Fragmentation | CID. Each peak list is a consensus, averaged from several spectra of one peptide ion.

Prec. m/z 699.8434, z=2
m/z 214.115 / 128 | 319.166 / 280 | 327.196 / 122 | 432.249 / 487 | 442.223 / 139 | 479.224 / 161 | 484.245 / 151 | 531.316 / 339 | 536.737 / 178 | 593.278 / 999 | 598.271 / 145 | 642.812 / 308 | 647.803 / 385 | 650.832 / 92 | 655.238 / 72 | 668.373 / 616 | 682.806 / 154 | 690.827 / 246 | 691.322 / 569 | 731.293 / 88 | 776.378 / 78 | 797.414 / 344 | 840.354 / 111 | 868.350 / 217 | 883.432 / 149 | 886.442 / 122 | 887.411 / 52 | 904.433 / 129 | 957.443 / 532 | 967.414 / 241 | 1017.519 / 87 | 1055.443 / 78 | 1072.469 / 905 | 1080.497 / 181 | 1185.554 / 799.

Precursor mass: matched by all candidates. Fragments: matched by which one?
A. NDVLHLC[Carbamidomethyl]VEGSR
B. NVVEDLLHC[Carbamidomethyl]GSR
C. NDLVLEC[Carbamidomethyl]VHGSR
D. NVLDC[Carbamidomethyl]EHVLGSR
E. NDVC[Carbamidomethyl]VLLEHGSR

D
b and y ions that find a matching peak: 6 for A, 9 for B, 6 for C, 19 for D and 3 for E.

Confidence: 99%
Ion assignments:
| m/z | ion |
|---|---|
| 593.28 | y10(2+) |
| 1072.47 | y9 |
| 1185.55 | y10 |
| 668.37 | y6 |
| 691.32 | parent-NH3(2+) |
| 957.44 | y8 |
| 432.25 | y4 |
| 797.41 | y7 |
| 531.32 | y5 |
| 642.81 | y11(2+) |
| 319.17 | y3 |
| 690.83 | parent-H2O(2+) |
| 967.41 | b8 |
| 868.35 | b7 |
| 1080.50 | b9 |
| 536.74 | y9(2+) |
| 479.22 | y8(2+) |
| 442.22 | b4 |
| 214.12 | b2 |
| 327.20 | b3 |
| 840.35 | a7 |
| 731.29 | b6 |
| 1055.44 | y9-NH3 |